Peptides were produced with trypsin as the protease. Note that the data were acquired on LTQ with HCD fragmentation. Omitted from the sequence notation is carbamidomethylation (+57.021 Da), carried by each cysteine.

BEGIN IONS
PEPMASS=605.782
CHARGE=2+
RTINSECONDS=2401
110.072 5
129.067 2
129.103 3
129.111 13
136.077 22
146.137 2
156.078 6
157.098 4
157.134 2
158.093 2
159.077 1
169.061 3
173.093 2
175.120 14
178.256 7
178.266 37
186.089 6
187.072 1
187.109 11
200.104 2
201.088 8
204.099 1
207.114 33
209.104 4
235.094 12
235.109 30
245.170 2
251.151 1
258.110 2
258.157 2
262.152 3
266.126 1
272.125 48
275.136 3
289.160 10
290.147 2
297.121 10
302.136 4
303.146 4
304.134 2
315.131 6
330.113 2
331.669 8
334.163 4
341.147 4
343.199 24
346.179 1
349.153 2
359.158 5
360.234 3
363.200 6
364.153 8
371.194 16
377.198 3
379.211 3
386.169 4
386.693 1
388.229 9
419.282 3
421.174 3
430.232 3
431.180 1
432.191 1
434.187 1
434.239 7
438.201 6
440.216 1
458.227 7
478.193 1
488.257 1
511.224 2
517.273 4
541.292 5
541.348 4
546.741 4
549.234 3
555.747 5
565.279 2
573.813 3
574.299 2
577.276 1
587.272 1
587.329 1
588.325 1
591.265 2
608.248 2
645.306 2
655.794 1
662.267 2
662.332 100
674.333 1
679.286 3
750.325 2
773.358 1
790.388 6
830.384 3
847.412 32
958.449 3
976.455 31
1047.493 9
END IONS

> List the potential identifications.
YAEGQPMATSR
Assignment confidence: 0.99

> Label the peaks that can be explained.
y6 (662.33), a2 (207.11), y8 (847.41), y9 (976.46), b2 (235.11), immonium Y (136.08), y1 (175.12), internal-EGQ-H2O (297.12), y10 (1047.49), b3 (364.15), internal-AE (201.09), y6(2+) (331.67), y4 (434.24), internal-GQ (186.09), y7 (790.39), internal-EGQ (315.13), y3 (363.20), internal-AEGQ (386.17), y2 (262.15), b5 (549.23), y9-H2O (958.45), internal-EG-H2O (169.06), b4 (421.17), y8-NH3 (830.38), internal-MAT (304.13), y5 (565.28), y1-NH3 (158.09), internal-AT (173.09), internal-AEG (258.11), y6-NH3 (645.31), y7-H2O(2+) (386.69), internal-EG (187.07), y7-NH3 (773.36), internal-EG-CO (159.08)

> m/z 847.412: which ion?
The signal at m/z 847.412 is annotated y8: the last 8 residues (GQPMATSR), charge 1+.

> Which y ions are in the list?
y1, y2, y3, y4, y5, y6, y7, y8, y9 and y10.

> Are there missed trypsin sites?
None were missed.